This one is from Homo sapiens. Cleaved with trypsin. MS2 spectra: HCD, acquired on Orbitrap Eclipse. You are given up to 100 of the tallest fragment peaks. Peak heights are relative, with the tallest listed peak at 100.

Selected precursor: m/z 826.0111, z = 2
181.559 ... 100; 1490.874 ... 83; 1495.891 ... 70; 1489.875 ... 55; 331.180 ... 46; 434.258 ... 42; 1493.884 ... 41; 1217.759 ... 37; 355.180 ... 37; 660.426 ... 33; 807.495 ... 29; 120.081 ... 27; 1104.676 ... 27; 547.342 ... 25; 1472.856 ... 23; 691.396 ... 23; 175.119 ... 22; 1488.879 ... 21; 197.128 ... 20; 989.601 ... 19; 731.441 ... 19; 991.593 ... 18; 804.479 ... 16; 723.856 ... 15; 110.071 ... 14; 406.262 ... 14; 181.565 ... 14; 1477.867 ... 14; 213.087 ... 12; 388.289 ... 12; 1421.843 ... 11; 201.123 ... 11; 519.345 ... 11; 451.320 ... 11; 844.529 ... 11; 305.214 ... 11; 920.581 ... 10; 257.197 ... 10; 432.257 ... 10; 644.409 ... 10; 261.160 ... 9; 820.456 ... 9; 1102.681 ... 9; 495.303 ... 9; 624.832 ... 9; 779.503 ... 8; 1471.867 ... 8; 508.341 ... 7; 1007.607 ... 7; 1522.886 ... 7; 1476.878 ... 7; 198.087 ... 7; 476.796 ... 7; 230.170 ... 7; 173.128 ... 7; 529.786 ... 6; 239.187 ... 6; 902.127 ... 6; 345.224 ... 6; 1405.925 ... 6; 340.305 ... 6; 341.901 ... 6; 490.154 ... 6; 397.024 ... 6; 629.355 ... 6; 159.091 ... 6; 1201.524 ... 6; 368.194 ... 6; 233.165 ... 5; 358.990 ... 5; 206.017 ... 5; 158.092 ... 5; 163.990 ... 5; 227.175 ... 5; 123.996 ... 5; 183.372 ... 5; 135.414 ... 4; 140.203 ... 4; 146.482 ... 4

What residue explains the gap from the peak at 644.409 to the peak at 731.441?
The match is serine (S): gap 87.032, residue mass 87.032.

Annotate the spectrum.
175.119 = y1 | 345.224 = y3 | 432.257 = y4 | 644.409 = y6 | 731.441 = y7 | 844.529 = y8 | 991.593 = y9 | 1104.676 = y10 | 1217.759 = y11 | 434.258 = b1 | 547.342 = b2 | 660.426 = b3 | 807.495 = b4 | 920.581 = b5 | 1007.607 = b6 | 158.092 = y1-NH3 | 989.601 = b6-H2O | 1102.681 = b7-H2O | 406.262 = a1 | 519.345 = a2 | 779.503 = a4 | 120.081 = Imm-F | 305.214 = tag ion

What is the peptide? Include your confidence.
[TMTpro]-EILFLSLVSLGR
Confidence: very high, 99%

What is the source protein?
DENN domain-containing protein 4C (DENND4C, Q5VZ89), residues 1848 to 1859.